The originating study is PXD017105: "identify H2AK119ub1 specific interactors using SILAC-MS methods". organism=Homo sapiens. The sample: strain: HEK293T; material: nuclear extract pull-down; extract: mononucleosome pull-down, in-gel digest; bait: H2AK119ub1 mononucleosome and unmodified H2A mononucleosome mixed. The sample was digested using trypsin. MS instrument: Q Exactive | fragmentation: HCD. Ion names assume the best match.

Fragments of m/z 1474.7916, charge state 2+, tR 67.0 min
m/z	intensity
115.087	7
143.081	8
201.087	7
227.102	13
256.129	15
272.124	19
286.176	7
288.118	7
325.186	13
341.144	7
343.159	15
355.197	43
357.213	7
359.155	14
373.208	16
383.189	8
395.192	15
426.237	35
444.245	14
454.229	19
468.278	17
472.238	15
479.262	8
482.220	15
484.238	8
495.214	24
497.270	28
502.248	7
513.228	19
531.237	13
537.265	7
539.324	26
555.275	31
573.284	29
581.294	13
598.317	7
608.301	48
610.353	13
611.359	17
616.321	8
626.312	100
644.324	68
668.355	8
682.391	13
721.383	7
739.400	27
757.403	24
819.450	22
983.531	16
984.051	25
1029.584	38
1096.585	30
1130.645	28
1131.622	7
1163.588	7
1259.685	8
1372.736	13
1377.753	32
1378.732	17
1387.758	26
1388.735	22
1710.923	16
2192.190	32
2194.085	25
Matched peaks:
y_5: 611.359
y_6: 682.391
y_7: 819.450
y_9: 1029.584
y_10: 1130.645
y_11: 1259.685
y_18++: 983.531
y_20: 2192.190
y_20++: 1096.585
b_2: 143.081
b_3: 272.124
b_4: 359.155
b_5: 472.238
b_6: 573.284
b_7: 644.324
b_8: 757.403
b_4-H2O: 341.144
b_5-H2O: 454.229
b_6-H2O: 555.275
b_7-H2O: 626.312
b_8-H2O: 739.400
b_27-H2O++: 1388.735
a_2: 115.087
a_5: 444.245
int. AE: 201.087
int. PE: 227.102
int. PAS: 256.129
int. LTA: 286.176
int. AES: 288.118
int. SLTA: 373.208
int. PEPA: 395.192
int. PEPAS: 482.220
Match: AAESLTAIPEPASPQLLETPIHASQIQK(+8.01) - very high
PTMs: a heavy SILAC label on K28 | Mass error: -2.0 ppm | Matched intensity: 56% | Cleavages seen: 14 of 27 | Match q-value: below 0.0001 | Protein match: Mediator of DNA damage checkpoint protein 1 (MDC1, Q14676) | Location: 1763-1790 | Species: Homo sapiens